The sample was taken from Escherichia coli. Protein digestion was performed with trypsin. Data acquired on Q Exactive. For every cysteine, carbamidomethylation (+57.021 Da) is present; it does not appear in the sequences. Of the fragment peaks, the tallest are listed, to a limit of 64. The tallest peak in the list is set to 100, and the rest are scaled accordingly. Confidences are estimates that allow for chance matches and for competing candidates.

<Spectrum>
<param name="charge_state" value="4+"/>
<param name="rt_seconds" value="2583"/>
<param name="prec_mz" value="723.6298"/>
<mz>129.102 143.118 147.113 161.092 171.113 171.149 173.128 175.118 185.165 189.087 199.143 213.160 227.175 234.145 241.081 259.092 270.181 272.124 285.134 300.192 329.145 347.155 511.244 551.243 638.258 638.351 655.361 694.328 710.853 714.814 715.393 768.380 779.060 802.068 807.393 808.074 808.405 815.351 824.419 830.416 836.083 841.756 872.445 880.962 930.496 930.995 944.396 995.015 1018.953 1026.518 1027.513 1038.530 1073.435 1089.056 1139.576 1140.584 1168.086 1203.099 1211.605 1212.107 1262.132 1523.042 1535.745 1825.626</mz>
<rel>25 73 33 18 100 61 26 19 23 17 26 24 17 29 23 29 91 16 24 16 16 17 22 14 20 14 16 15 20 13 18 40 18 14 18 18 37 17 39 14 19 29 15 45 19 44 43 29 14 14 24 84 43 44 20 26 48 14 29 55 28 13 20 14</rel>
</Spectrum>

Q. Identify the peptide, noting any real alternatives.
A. AVVVTSGTTSEVLLNKLNEEQKMNMR (confidence 99%)

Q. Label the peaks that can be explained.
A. 175.118 y(1); 551.243 y(4); 807.393 y(6); 710.853 y(11)++; 824.419 y(13)++; 880.962 y(14)++; 930.496 y(15)++; 995.015 y(16)++; 1038.530 y(17)++; 1089.056 y(18)++; 1139.576 y(19)++; 1168.086 y(20)++; 779.060 y(20)+++; 1211.605 y(21)++; 808.074 y(21)+++; 1262.132 y(22)++; 841.756 y(22)+++; 171.113 b(2); 270.181 b(3); 715.393 b(8); 872.445 y(14)-NH3++; 1203.099 y(21)-NH3++; 143.118 a(2); 161.092 int TS-CO; 171.149 int VV-CO; 185.165 int VL-CO; 189.087 int TS; 199.143 int VV; 213.160 int VL; 227.175 int LL; 241.081 int EE-H2O; 259.092 int EE; 300.192 int VVT; 347.155 int TSGT; 808.405 y(21)+++ M+1; 1212.107 y(21)++ M+1

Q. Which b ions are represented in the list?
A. b2, b3 and b8.

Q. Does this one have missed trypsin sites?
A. 2 skipped, after K16 and K22.